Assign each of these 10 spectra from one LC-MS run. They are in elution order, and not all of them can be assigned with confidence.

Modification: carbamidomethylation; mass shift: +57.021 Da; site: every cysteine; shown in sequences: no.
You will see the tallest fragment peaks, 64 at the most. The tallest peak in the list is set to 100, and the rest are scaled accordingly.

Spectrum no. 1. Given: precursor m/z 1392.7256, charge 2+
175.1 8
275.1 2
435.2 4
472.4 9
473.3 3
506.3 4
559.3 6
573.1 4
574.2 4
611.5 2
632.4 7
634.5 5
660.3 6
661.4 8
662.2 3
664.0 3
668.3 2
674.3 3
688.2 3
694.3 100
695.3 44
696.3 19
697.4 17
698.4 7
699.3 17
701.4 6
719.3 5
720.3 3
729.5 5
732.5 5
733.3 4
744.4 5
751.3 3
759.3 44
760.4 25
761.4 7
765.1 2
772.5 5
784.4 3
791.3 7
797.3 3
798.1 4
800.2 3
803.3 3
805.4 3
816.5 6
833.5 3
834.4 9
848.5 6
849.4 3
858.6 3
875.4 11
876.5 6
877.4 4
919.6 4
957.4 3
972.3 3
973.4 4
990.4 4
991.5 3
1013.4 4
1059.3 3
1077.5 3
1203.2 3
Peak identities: 175.1 = y1 | 661.4 = b6 | 875.4 = b8 | 972.3 = b9 | 1059.3 = b10 | 668.3 = y5-H2O | 732.5 = a7 | 662.2 = b6 isotope | 876.5 = b8 isotope
Proposed peptide: (+42.01)-VTGEMTVDPSVVPLMRENTRIELR
Confidence: 35%
Observed mass: 2783.437 Da

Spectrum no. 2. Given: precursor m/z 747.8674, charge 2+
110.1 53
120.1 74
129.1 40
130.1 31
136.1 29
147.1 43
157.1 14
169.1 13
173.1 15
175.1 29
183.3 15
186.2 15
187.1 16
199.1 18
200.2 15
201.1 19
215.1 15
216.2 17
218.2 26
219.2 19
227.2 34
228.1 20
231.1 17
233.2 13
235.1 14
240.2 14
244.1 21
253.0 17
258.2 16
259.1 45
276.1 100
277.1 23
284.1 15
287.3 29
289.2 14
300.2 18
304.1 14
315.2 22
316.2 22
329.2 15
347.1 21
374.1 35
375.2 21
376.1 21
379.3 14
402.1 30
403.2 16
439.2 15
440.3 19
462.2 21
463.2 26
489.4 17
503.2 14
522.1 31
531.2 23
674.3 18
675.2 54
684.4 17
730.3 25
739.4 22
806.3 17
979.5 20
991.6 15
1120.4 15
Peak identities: 147.1 = y1 | 218.2 = y2 | 289.2 = y3 | 376.1 = y4 | 463.2 = y5 | 675.2 = y7 | 806.3 = y8 | 1120.4 = y11 | 129.1 = b2 | 276.1 = b3 | 462.2 = b5 | 201.1 = y2-NH3 | 258.2 = b3-H2O | 347.1 = a4 | 120.1 = Imm-F
Proposed peptide: GAFVSQVMPN(+0.98)SSAAK
Confidence: 95%
Monoisotopic mass: 1493.7184 Da
Precursor error: +1.2 ppm
Observed mass: 1493.720 Da
Order not fixed by the main ion series: G1-A2, Q6-V7, P9-N10

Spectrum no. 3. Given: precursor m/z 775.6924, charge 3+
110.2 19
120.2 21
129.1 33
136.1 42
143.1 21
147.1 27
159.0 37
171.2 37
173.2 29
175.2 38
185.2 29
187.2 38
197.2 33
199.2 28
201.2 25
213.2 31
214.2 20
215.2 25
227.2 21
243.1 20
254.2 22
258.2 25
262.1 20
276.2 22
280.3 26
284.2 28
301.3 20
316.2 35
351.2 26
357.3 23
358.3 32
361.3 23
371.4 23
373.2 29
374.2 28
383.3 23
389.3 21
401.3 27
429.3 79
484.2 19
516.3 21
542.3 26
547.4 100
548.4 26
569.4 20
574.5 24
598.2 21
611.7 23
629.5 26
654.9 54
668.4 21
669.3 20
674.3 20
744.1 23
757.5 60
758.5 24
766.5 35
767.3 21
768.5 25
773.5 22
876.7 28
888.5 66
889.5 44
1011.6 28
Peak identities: 175.2 = y1 | 276.2 = y2 | 888.5 = y8 | 187.2 = b2 | 316.2 = b3 | 429.3 = b4 | 258.2 = y2-H2O | 773.5 = y7-H2O | 569.4 = b6-H2O | 668.4 = b7-H2O | 401.3 = a4 | 889.5 = y8 isotope
Proposed peptide: DAELASVVSNM(+15.99)SSEPDVTAETR via the M+1 peak
Confidence: 85%
Monoisotopic mass: 2323.0485 Da
Observed mass: 2324.055 Da (M+1 peak)
Order not fixed by the main ion series: D1-A2, A5-E14, P15-E20

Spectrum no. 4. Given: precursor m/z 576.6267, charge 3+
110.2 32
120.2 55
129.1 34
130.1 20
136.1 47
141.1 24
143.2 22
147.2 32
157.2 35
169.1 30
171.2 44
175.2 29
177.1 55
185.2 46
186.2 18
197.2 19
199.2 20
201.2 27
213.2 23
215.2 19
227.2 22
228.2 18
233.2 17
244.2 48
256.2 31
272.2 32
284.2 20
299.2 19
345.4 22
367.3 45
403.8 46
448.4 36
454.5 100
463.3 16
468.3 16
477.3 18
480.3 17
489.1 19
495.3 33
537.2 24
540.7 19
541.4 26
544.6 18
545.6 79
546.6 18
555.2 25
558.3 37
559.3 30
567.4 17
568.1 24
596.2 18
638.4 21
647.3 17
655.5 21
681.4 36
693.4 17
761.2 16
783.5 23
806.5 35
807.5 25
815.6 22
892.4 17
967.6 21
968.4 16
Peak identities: 147.2 = y1 | 244.2 = y2 | 544.6 = y5 | 806.5 = y7 | 403.8 = y7 2+ | 454.5 = y8 2+ | 129.1 = y1-H2O | 227.2 = y2-NH3 | 120.2 = Imm-F | 136.1 = Imm-Y
Proposed peptide: NLIFSSSATVYGDQPK via the M+1 peak
Confidence: 98%
Monoisotopic mass: 1725.8574 Da
Observed mass: 1726.858 Da (M+1 peak)
Order not fixed by the main ion series: N1-A8, V10-Y11, G12-Q14

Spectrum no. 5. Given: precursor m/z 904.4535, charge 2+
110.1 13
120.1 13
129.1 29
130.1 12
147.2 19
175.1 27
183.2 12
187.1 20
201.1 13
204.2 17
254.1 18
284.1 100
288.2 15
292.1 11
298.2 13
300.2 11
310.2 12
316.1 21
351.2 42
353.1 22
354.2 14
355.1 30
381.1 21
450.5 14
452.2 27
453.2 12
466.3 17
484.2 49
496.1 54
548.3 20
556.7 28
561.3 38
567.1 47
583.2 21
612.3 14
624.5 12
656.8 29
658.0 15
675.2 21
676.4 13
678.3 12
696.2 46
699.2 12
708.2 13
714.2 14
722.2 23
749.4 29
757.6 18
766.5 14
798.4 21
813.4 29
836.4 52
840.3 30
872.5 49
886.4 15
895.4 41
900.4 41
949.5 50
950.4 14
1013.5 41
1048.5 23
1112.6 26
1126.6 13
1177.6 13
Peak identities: 175.1 = y1 | 288.2 = y2 | 548.3 = y4 | 813.4 = y6 | 900.4 = y7 | 1013.5 = y8 | 1112.6 = y9 | 656.8 = y11 2+ | 798.4 = y14 2+ | 840.3 = y15 2+ | 310.2 = b3 | 381.1 = b4 | 496.1 = b5 | 567.1 = b6 | 696.2 = b7 | 292.1 = b3-H2O | 678.3 = b7-H2O | 353.1 = a4 | 895.4 = precursor-H2O 2+ | 110.1 = Imm-H
Proposed peptide: ET(-18.01)PADAEVISHQLM(+15.99)LR
Confidence: 80%
Next best: E(-18.01)TPADAEVISHQLM(+15.99)LR (10%)
Observed mass: 1806.892 Da

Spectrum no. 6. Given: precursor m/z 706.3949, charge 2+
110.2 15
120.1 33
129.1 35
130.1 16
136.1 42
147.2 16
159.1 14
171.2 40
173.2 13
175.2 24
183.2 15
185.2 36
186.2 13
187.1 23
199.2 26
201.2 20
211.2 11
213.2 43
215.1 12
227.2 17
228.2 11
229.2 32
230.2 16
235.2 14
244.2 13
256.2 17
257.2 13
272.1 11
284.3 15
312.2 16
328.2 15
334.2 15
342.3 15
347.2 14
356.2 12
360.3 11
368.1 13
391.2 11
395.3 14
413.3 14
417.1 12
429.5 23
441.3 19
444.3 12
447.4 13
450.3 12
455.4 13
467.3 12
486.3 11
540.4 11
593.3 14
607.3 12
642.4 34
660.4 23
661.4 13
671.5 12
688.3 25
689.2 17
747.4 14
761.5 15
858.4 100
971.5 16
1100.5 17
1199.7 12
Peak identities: 175.2 = y1 | 347.2 = y3 | 761.5 = y7 | 858.4 = y8 | 971.5 = y9 | 486.3 = y9 2+ | 1100.5 = y10 | 1199.7 = y11 | 213.2 = b2 | 312.2 = b3 | 441.3 = b4 | 444.3 = y4-H2O | 185.2 = a2 | 284.3 = a3 | 413.3 = a4
Proposed peptide: IVVELPGIQ(+0.98)DTAR
Confidence: 95%
Monoisotopic mass: 1410.7718 Da
Precursor error: +2.4 ppm
Observed mass: 1410.775 Da
Order not fixed by the main ion series: I1-V2, G7-D10, T11-A12

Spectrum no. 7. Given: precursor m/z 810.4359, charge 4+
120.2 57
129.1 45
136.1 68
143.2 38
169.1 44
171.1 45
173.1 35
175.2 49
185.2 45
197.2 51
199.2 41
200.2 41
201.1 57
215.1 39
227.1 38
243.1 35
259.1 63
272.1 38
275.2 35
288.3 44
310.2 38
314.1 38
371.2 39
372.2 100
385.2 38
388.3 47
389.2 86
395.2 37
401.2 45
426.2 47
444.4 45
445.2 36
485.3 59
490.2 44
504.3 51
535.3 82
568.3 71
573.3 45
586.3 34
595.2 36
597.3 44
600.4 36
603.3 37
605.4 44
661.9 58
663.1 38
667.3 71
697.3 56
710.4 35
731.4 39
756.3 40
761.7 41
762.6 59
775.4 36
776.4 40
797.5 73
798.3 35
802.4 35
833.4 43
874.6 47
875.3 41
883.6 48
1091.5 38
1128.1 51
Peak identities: 535.3 = y5 | 776.4 = y7 | 1091.5 = y10 | 1128.1 = y22 2+ | 259.1 = b2 | 372.2 = b3 | 485.3 = b4 | 586.3 = b5 | 756.3 = b7
Proposed peptide: (+42.01)-TDLITVAVEPTDSPVIAQALAGEEIKPGPHK
Confidence: 20%
Next best: (+42.01)-TDLITVAVEPTDSPVIAQALAGEELKPGPHK (20%)
Observed mass: 3237.714 Da

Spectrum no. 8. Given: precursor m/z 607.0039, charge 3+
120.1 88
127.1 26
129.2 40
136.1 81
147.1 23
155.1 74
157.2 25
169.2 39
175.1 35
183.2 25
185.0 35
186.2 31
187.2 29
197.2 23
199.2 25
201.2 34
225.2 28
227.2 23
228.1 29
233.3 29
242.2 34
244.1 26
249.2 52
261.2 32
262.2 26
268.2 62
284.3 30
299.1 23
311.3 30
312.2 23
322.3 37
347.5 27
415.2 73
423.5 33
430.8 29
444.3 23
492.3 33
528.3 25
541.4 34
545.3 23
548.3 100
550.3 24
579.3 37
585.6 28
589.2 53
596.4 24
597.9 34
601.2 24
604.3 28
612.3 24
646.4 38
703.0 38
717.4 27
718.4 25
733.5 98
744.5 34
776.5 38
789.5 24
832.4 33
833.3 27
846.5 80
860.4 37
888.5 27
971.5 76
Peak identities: 175.1 = y1 | 322.3 = y2 | 548.3 = y4 | 733.5 = y6 | 846.5 = y7 | 646.4 = y11 2+ | 703.0 = y12 2+ | 776.5 = y13 2+ | 155.1 = b2 | 268.2 = b3 | 415.2 = b4 | 528.3 = b5 | 789.5 = b7 | 860.4 = b8 | 430.8 = b8 2+ | 157.2 = y1-H2O | 127.1 = a2 | 601.2 = precursor-H2O 3+ | 120.1 = Imm-F
Proposed peptide: (+26.02)-AGLM(+15.99)LFNAIIGKPEFR
Confidence: 90%
Monoisotopic mass: 1817.9862 Da
Precursor error: +2.0 ppm
Observed mass: 1817.990 Da
Order not fixed by the main ion series: A1-G2, F6-N7, G11-K12, P13-E14

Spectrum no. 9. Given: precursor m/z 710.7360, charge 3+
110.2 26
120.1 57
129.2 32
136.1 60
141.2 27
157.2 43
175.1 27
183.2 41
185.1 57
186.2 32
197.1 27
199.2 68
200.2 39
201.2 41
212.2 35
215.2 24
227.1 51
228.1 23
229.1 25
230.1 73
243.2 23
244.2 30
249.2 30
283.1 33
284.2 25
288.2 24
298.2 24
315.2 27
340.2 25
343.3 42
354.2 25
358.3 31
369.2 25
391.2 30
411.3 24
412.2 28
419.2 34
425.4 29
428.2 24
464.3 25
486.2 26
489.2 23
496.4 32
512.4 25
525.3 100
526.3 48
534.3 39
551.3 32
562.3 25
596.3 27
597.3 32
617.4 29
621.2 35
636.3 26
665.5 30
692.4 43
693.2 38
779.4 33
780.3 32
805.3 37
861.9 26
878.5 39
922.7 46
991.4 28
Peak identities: 175.1 = y1 | 617.4 = y5 | 486.2 = y13 3+ | 596.3 = y17 3+ | 244.2 = b2 | 636.3 = b13 2+ | 157.2 = y1-H2O | 129.2 = a1 | 489.2 = y4 or b5
Proposed peptide: RSTGSSVADAIILQ(+0.98)LQSKVR
Confidence: 15%
Next best: LAKVAGVSLVLLLAACSSDSR (5%); RSTGSSVADAIILQLQSKVR via the M+1 peak (5%)
Observed mass: 2129.186 Da

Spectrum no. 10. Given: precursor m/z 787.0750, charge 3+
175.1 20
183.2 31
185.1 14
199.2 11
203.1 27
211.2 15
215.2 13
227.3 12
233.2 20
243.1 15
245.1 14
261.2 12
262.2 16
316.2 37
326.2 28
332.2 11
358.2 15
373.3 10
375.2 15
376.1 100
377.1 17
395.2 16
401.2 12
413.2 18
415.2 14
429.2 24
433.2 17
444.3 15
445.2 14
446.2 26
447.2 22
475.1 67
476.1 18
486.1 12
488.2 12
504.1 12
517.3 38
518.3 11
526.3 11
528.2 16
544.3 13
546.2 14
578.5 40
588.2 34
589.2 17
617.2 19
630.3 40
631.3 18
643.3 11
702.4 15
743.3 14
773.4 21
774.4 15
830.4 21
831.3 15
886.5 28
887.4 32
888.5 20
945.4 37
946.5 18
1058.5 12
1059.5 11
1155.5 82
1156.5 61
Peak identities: 175.1 = y1 | 262.2 = y2 | 375.2 = y3 | 446.2 = y4 | 517.3 = y5 | 630.3 = y6 | 316.2 = y6 2+ | 743.3 = y7 | 830.4 = y8 | 945.4 = y9 | 1058.5 = y10 | 1155.5 = y11 | 578.5 = y11 2+ | 886.5 = y17 2+ | 261.2 = b2 | 376.1 = b3 | 475.1 = b4 | 588.2 = b5 | 429.2 = y4-NH3 | 243.1 = b2-H2O | 358.2 = y3-NH3 or b3-H2O | 377.1 = b3 isotope | 476.1 = b4 isotope | 518.3 = y5 isotope | 589.2 = b5 isotope | 631.3 = y6 isotope | 946.5 = y9 isotope | 1156.5 = y11 isotope
Proposed peptide: (+42.01)-AFDVLSDDDALPLDSLLAAISR
Confidence: 85%
Monoisotopic mass: 2358.1955 Da
Precursor error: +3.3 ppm
Observed mass: 2358.203 Da
Order not fixed by the main ion series: A1-F2, S6-L11

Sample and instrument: Source organism: Salmonella phage SPN3US. The sample: material: cells; medium: M9CA medium with glucose. Digest: trypsin. MS used: Orbitrap Fusion Lumos. MS2 resolution: low (0.5 m/z tolerance).